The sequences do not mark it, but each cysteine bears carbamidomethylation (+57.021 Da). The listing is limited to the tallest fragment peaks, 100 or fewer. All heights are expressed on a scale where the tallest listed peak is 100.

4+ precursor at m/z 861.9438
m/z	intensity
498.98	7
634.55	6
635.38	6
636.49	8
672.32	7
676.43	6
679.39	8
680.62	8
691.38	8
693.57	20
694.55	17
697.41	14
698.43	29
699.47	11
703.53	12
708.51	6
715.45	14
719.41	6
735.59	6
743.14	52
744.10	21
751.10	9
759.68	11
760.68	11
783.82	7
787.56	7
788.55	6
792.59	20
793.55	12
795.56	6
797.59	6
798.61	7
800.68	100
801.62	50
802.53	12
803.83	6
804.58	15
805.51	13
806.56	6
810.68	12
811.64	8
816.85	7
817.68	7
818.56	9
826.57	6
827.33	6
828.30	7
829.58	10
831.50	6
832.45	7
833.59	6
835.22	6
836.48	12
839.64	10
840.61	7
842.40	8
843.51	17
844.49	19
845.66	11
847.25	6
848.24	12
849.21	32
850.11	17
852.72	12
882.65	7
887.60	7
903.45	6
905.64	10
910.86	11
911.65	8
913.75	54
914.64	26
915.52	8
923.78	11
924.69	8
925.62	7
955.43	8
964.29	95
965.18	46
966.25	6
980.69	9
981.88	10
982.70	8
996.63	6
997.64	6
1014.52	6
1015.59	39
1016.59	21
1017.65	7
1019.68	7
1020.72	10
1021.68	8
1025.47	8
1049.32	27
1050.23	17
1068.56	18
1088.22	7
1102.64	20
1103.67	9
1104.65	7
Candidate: ELEETIKPYNMGITLLDVNFQAARPPEEVK - 0.99
PTMs: none
Error: -5.4 ppm
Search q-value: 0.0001
Precursor neutral mass: 3443.746 Da
Order not shown by the fragments: E1-I6, P8-M11, V18-Q21, A22-R24, P25-K30
Annotated peaks: y14^2+ 800.68, y17^2+ 964.29, y16^2+ 913.75, y13^2+ 743.14, y6 698.43, y19^2+ 1049.32, b7 843.51, b6-18 697.41, b6 715.45, b12^2+ 703.53, b14^2+ 810.68, b16^2+ 923.78, y6 M+1 699.47, y18^2+ 1020.72, y9 996.63

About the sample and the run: Protein cleavage by trypsin. The data come from LTQ Orbitrap Velos. Expect fragment mass errors of up to 0.5 m/z.